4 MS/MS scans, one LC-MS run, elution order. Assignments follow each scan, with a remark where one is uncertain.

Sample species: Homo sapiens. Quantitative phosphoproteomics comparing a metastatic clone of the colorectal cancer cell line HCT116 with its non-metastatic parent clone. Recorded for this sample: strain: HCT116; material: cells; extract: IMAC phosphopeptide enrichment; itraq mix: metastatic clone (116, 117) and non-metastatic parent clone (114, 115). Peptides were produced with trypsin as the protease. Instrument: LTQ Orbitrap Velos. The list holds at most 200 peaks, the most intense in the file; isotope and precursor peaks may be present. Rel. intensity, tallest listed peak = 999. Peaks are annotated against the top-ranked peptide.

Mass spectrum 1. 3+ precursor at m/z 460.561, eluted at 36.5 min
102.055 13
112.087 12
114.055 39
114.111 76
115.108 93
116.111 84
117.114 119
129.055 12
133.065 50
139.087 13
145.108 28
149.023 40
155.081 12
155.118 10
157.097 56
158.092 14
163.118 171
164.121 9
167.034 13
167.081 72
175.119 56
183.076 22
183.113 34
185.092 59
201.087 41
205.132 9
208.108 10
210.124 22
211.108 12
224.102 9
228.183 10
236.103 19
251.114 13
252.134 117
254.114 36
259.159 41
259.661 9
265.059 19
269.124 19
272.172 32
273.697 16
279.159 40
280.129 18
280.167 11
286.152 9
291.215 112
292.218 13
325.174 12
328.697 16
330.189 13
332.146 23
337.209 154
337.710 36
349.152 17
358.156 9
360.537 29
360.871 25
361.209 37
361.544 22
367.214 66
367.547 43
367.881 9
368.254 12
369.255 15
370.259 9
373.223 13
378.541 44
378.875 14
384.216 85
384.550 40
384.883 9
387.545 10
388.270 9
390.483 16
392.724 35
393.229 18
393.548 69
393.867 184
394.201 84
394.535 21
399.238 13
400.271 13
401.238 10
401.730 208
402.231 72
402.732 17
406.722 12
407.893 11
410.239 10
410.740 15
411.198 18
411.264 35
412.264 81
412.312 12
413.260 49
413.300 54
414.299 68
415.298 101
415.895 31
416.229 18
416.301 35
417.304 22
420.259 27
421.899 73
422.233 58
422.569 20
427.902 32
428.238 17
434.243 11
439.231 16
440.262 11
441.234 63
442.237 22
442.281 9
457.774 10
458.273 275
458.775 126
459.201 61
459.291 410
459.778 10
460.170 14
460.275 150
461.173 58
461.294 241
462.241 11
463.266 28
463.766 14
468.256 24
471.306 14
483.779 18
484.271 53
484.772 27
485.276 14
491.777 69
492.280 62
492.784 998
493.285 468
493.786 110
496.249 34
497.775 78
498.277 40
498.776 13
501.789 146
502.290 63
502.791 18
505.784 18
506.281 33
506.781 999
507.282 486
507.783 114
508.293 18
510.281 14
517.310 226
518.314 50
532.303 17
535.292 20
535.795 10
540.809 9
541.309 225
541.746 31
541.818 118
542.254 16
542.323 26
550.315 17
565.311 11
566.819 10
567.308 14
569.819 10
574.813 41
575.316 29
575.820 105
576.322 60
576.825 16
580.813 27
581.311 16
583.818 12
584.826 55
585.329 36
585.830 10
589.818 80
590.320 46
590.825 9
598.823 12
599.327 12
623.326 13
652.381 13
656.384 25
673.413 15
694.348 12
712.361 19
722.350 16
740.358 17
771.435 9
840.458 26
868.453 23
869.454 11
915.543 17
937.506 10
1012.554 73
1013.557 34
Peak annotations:
- 291.215: y1
- 420.259: y2
- 517.310: y3
- 259.159: y3(2+)
- 673.413: y4
- 337.209: y4(2+)
- 401.730: y5(2+)
- 915.543: y6
- 458.273: y6(2+)
- 501.789: y7(2+)
- 550.315: y8(2+)
- 367.214: y8(3+)
- 656.384: y4-NH3
- 328.697: y4-NH3(2+)
- 392.724: y5-H2O(2+)
- 492.784: y7-H2O(2+)
- 541.309: y8-H2O(2+)
- 584.826: y9-H3PO4(2+)
- 183.076: b2-H3PO4
- 280.129: b3-H3PO4
- 496.249: b9-H3PO4(2+)
- 427.902: parent-H3PO4(3+)
- 157.097: PS-CO internal
- 167.081: PS-H2O internal
- 185.092: PS internal
- 265.059: S(+79.97)P internal
- 286.152: ER internal
- 399.238: LER internal
- 102.055: E immonium
- 112.087: R-NH3 immonium
- 145.108: tag ion
- 114.111: reporter
- 115.108: reporter
- 116.111: reporter
- 117.114: reporter
- 259.661: y3(2+) isotope
- 292.218: y1 isotope
- 337.710: y4(2+) isotope
- 367.547: y8(3+) isotope
- 367.881: y8(3+) 2nd isotope
- 393.229: y5-H2O(2+) isotope
- 402.231: y5(2+) isotope
- 402.732: y5(2+) 2nd isotope
- 428.238: parent-H3PO4(3+) isotope
- 458.775: y6(2+) isotope
- 493.285: y7-H2O(2+) isotope
- 493.786: y7-H2O(2+) 2nd isotope
- 502.290: y7(2+) isotope
- 502.791: y7(2+) 2nd isotope
- 518.314: y3 isotope
- 541.818: y8-H2O(2+) isotope
- 542.323: y8-H2O(2+) 2nd isotope
- 585.329: y9-H3PO4(2+) isotope
- 585.830: y9-H3PO4(2+) 2nd isotope
Call: (+42.01)-AS(+79.97)PSLERPEK(+144.10)
Confidence: about even
Alternatives: (+42.01)-ASPS(+79.97)LERPEK(+144.10) - about even

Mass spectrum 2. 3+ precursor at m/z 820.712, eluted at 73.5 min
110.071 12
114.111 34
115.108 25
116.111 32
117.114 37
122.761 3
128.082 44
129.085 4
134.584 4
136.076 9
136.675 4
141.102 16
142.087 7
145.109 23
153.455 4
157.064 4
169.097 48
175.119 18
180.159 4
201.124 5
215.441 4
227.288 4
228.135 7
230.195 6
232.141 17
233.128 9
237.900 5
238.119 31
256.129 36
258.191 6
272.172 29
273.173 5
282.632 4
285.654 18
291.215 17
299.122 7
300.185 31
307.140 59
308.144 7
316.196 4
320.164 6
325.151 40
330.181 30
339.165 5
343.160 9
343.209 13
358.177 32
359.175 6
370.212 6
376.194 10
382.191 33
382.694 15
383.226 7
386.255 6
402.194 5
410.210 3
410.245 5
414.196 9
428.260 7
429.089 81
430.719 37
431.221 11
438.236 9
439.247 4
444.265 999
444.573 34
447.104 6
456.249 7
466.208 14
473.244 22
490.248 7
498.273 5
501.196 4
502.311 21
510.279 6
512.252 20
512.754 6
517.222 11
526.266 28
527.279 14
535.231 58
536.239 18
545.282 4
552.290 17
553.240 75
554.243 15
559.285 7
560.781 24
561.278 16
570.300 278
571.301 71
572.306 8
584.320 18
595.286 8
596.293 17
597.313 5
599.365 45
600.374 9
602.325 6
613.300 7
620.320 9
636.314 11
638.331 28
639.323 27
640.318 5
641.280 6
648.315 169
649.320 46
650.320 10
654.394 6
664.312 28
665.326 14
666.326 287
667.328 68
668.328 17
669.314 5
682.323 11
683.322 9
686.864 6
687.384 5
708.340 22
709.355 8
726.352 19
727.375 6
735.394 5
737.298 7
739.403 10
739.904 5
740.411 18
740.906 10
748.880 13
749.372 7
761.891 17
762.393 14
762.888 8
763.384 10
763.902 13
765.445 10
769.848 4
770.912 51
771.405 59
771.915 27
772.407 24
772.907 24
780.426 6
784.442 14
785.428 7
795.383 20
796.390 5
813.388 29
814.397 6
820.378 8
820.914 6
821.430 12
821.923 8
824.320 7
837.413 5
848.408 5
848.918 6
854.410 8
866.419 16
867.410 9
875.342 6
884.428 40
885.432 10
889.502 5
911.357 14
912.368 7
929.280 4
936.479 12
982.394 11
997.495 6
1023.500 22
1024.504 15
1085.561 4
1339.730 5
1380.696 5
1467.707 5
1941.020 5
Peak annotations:
- 175.119: y1
- 376.194: y4
- 473.244: y5
- 570.300: y6
- 285.654: y6(2+)
- 737.298: y7
- 824.320: y8
- 911.357: y9
- 982.394: y10
- 232.141: b1
- 466.208: b3
- 553.240: b4
- 666.326: b5
- 763.384: b6
- 1023.500: b8
- 358.177: y4-H2O
- 359.175: y4-NH3
- 552.290: y6-H2O
- 639.323: y7-H3PO4
- 320.164: y7-H3PO4(2+)
- 726.352: y8-H3PO4
- 813.388: y9-H3PO4
- 884.428: y10-H3PO4
- 997.495: y11-H3PO4
- 848.918: y18-H3PO4(2+)
- 535.231: b4-H2O
- 602.325: b5-CH4SO
- 648.315: b5-H2O
- 638.331: a5
- 238.119: PAS-H2O internal
- 256.129: PAS internal
- 339.165: PPGS internal
- 343.160: PASS internal
- 456.249: PASSL internal
- 526.266: PPYPA internal
- 527.279: PASSLA internal
- 613.300: PPYPAS internal
- 136.076: Y immonium
- 145.109: tag ion
- 114.111: reporter
- 115.108: reporter
- 116.111: reporter
- 117.114: reporter
- 536.239: b4-H2O isotope
- 554.243: b4 isotope
- 571.301: y6 isotope
- 572.306: y6 2nd isotope
- 640.318: y7-H3PO4 isotope
- 649.320: b5-H2O isotope
- 650.320: b5-H2O 2nd isotope
- 667.328: b5 isotope
- 668.328: b5 2nd isotope
- 814.397: y9-H3PO4 isotope
- 885.432: y10-H3PO4 isotope
- 912.368: y9 isotope
- 1024.504: b8 isotope
Call: (+144.10)-SM(+15.99)SSIPPYPASSLASSS(+79.97)PPGSGR
Confidence: highly likely

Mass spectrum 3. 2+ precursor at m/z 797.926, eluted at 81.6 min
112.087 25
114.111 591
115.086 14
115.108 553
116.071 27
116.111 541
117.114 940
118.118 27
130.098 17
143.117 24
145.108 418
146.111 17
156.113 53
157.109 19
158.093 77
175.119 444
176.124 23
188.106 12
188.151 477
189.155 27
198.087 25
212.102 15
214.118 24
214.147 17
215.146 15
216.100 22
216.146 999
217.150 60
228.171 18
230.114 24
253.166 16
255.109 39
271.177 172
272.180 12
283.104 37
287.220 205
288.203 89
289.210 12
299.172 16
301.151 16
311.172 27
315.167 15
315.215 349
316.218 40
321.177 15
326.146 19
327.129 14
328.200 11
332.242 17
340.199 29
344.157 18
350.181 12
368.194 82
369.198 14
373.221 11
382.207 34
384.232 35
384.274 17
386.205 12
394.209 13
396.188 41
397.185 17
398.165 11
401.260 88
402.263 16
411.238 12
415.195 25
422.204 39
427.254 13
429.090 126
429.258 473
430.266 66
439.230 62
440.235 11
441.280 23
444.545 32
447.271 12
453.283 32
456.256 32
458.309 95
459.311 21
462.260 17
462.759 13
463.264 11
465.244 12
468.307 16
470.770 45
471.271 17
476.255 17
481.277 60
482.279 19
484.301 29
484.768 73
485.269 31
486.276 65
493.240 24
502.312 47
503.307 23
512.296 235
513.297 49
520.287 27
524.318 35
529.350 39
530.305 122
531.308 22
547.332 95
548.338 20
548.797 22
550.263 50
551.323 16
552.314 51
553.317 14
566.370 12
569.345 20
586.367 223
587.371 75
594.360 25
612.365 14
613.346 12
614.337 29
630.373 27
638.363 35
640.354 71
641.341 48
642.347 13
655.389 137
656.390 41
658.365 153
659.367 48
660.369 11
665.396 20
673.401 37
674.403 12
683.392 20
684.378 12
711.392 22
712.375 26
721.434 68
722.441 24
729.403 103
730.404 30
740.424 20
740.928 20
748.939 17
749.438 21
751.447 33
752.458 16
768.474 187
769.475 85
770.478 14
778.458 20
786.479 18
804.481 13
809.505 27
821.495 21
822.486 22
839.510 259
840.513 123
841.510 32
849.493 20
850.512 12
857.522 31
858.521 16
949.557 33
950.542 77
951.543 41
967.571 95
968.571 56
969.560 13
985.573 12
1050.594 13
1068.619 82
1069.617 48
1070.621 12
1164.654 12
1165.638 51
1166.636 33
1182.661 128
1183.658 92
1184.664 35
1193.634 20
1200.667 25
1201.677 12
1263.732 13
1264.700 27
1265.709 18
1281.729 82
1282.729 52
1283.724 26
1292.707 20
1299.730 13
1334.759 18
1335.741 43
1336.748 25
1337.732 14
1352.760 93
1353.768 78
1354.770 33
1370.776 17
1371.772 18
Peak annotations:
- 175.119: y1
- 288.203: y2
- 458.309: y4
- 529.350: y5
- 586.367: y6
- 216.146: b1
- 315.215: b2
- 429.258: b3
- 530.305: b4
- 658.365: b5
- 729.403: b6
- 157.109: y1-H2O
- 158.093: y1-NH3
- 271.177: y2-NH3
- 441.280: y4-NH3
- 569.345: y6-NH3
- 655.389: y7-H3PO4
- 328.200: y7-H3PO4(2+)
- 768.474: y8-H3PO4
- 839.510: y9-H3PO4
- 967.571: y10-H3PO4
- 1068.619: y11-H3PO4
- 1182.661: y12-H3PO4
- 1281.729: y13-H3PO4
- 512.296: b4-H2O
- 640.354: b5-H2O
- 641.341: b5-NH3
- 711.392: b6-H2O
- 712.375: b6-NH3
- 188.151: a1
- 287.220: a2
- 401.260: a3
- 502.312: a4
- 630.373: a5
- 748.939: parent-H3PO4(2+)
- 188.106: NT-CO internal
- 198.087: NT-H2O internal
- 212.102: TQ-H2O internal
- 214.118: VN internal
- 216.100: NT internal
- 230.114: TQ internal
- 299.172: GAGI internal
- 301.151: TQA internal
- 315.167: VNT internal
- 326.146: NTQ-H2O internal
- 344.157: NTQ internal
- 415.195: NTQA internal
- 112.087: R-NH3 immonium
- 145.108: tag ion
- 114.111: reporter
- 115.108: reporter
- 116.111: reporter
- 117.114: reporter
- 118.118: reporter isotope
- 146.111: tag ion isotope
- 176.124: y1 isotope
- 189.155: a1 isotope
- 217.150: b1 isotope
- 272.180: y2-NH3 isotope
- 289.210: y2 isotope
- 316.218: b2 isotope
- 402.263: a3 isotope
- 430.266: b3 isotope
- 459.311: y4 isotope
- 503.307: a4 isotope
- 513.297: b4-H2O isotope
- 531.308: b4 isotope
- 587.371: y6 isotope
- 642.347: b5-NH3 isotope
- 656.390: y7-H3PO4 isotope
- 659.367: b5 isotope
- 660.369: b5 2nd isotope
- 730.404: b6 isotope
- 749.438: parent-H3PO4(2+) isotope
- 769.475: y8-H3PO4 isotope
- 770.478: y8-H3PO4 2nd isotope
- 840.513: y9-H3PO4 isotope
- 841.510: y9-H3PO4 2nd isotope
- 968.571: y10-H3PO4 isotope
- 969.560: y10-H3PO4 2nd isotope
- 1069.617: y11-H3PO4 isotope
- 1070.621: y11-H3PO4 2nd isotope
- 1183.658: y12-H3PO4 isotope
- 1184.664: y12-H3PO4 2nd isotope
- 1282.729: y13-H3PO4 isotope
- 1283.724: y13-H3PO4 2nd isotope
Call: (+144.10)-AVNTQALS(+79.97)GAGILR
Confidence: almost certain

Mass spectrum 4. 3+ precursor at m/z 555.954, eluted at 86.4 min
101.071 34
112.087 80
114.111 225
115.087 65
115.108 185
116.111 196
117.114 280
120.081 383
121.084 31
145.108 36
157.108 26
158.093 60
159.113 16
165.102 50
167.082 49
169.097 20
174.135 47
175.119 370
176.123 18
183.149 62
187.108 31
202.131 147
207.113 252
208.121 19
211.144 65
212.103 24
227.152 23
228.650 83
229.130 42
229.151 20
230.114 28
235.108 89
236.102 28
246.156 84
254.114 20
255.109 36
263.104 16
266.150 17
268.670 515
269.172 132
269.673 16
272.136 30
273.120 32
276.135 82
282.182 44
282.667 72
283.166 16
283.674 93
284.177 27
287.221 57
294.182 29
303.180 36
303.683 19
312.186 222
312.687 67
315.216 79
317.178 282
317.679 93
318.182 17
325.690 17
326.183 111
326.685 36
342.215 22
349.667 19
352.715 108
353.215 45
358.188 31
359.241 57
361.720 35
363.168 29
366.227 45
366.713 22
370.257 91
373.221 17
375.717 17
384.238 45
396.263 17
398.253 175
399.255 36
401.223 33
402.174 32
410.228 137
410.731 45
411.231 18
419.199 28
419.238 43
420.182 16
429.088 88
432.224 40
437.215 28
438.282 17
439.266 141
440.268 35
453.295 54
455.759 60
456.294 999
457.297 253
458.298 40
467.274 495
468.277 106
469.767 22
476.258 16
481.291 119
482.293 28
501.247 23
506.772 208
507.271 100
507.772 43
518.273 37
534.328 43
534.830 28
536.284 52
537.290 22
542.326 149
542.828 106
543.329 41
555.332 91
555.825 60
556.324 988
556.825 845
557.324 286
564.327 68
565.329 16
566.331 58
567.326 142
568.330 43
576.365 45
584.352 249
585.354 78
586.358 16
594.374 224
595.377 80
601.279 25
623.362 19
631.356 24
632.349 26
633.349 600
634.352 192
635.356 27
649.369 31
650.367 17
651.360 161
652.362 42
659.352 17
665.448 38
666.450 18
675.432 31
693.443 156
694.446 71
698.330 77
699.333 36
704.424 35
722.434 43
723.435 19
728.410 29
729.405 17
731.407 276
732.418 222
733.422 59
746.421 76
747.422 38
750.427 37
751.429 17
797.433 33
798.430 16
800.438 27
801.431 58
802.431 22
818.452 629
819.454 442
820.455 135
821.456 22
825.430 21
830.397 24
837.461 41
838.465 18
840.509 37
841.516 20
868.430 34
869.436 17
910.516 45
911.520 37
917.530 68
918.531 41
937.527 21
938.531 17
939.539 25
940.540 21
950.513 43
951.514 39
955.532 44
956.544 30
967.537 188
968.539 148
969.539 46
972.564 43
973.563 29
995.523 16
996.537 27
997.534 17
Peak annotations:
- 175.119: y1
- 246.156: y2
- 359.241: y3
- 456.294: y4
- 228.650: y4(2+)
- 584.352: y5
- 818.452: y7
- 202.131: b1
- 398.253: b3
- 157.108: y1-H2O
- 158.093: y1-NH3
- 229.130: y2-NH3
- 342.215: y3-NH3
- 438.282: y4-H2O
- 439.266: y4-NH3
- 567.326: y5-NH3
- 800.438: y7-H2O
- 801.431: y7-NH3
- 467.274: b4-H3PO4
- 564.327: b5-H3PO4
- 651.360: b6-H3PO4
- 750.427: b7-H3PO4
- 830.397: b7-H2O
- 837.461: b8-H3PO4
- 174.135: a1
- 370.257: a3
- 159.113: SV-CO internal
- 169.097: SV-H2O internal
- 183.149: PL-CO internal
- 187.108: SV internal
- 207.113: SF-CO internal
- 211.144: PL internal
- 235.108: SF internal
- 276.135: FQ internal
- 282.182: PLA internal
- 363.168: SFQ internal
- 101.071: Q immonium
- 112.087: R-NH3 immonium
- 120.081: F immonium
- 145.108: tag ion
- 114.111: reporter
- 115.108: reporter
- 116.111: reporter
- 117.114: reporter
- 121.084: F immonium isotope
- 176.123: y1 isotope
- 208.121: SF-CO internal isotope
- 229.151: y4(2+) isotope
- 399.255: b3 isotope
- 440.268: y4-NH3 isotope
- 457.297: y4 isotope
- 458.298: y4 2nd isotope
- 468.277: b4-H3PO4 isotope
- 565.329: b5-H3PO4 isotope
- 568.330: y5-NH3 isotope
- 585.354: y5 isotope
- 586.358: y5 2nd isotope
- 652.362: b6-H3PO4 isotope
- 751.429: b7-H3PO4 isotope
- 802.431: y7-NH3 isotope
- 819.454: y7 isotope
- 820.455: y7 2nd isotope
- 821.456: y7 3rd isotope
- 838.465: b8-H3PO4 isotope
Call: (+144.10)-GPVS(+79.97)PSVSFQPLAR
Confidence: almost certain